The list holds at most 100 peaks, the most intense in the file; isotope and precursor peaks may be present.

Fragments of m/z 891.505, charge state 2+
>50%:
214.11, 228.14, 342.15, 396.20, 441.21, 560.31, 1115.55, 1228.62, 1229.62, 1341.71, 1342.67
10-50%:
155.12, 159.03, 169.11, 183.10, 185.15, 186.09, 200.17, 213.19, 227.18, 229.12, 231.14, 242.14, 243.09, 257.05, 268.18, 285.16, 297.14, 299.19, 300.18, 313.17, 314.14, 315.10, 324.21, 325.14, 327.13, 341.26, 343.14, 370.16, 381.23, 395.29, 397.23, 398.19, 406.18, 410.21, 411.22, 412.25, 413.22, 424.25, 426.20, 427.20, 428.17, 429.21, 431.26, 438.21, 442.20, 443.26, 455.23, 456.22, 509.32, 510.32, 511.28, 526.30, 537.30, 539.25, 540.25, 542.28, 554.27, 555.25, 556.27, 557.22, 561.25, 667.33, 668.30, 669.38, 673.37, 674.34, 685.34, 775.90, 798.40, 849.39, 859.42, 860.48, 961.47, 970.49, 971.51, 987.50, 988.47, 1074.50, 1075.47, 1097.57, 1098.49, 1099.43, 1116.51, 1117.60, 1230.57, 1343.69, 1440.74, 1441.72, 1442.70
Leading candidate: GGVQVLLQQWIEYIK(+8.01), 99%
Molecular formula: C78[13C]6H132N18[15N]2O22
Theoretical neutral mass: 1780.9967 Da
Intensity explained: 52%
Bonds covered: 12 of 14
Taxon: Homo sapiens
Neutral mass: 1780.995 Da
Order not fixed by the main ion series: G1-V3
Peak identities: y1 at 155.12, imm W at 159.03, a3 at 186.09, b3 at 214.11, y2 at 268.18, b4-H2O at 324.21, b4-NH3 at 325.14, b4 at 342.15, y3-H2O or a5 at 413.22, b5-NH3 at 424.25, y3 at 431.26, b5 at 441.21, b5 isotope at 442.20, a6 at 526.30, b6-NH3 at 537.30, y4-H2O at 542.28, b6 at 554.27, b6 isotope at 555.25, y4 at 560.31, y4 isotope at 561.25, b7 at 667.33, y5 at 673.37, y5 isotope at 674.34, y6 at 859.42, y6 isotope at 860.48, y7-NH3 at 970.49, y7-NH3 isotope at 971.51, y7 at 987.50, y7 isotope at 988.47, y8-H2O at 1097.57, y8 at 1115.55, y8 isotope at 1116.51, y9 at 1228.62, y9 isotope at 1229.62, y10 at 1341.71, y10 isotope at 1342.67, y11 at 1440.74, y11 isotope at 1441.72

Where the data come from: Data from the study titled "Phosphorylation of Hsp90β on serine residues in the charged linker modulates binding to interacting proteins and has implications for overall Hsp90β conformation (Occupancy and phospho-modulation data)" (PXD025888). Source organism: Homo sapiens. The mass spectrometer used for acquisition was Orbitrap Fusion. Fragment m/z values are accurate only to about 0.5.